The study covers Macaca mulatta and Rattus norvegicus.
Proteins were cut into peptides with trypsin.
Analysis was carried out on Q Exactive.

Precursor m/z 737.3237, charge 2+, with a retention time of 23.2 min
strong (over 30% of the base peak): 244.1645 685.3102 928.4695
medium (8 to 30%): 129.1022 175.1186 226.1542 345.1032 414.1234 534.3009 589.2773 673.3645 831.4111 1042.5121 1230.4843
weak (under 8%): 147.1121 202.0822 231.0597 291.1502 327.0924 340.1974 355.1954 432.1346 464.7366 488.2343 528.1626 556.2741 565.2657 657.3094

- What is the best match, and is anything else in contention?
  - DDNSNPGGKTDEPK (99%)

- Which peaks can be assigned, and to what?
  y9 928.4695; y2 244.1645; y1-H2O 129.1022; b3 345.1032; y5 589.2773; y8 831.4111; b12 1230.4843; y2-H2O 226.1542; y10 1042.5121; b4-H2O 414.1234; y3-H2O 355.1954; y11-H2O^2 556.2741; y1 147.1121; y9^2 464.7366; b3-H2O 327.0924; y4 488.2343; internal PGGK 340.1974; b4 432.1346; b5-H2O 528.1626; internal NS 202.0822; b2 231.0597

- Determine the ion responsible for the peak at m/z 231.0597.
  What appears at m/z 231.0597 is b2, namely the first 2 residues (DD), charge 1+.

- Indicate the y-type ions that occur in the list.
  y1, y2, y4, y5, y8, y9 and y10.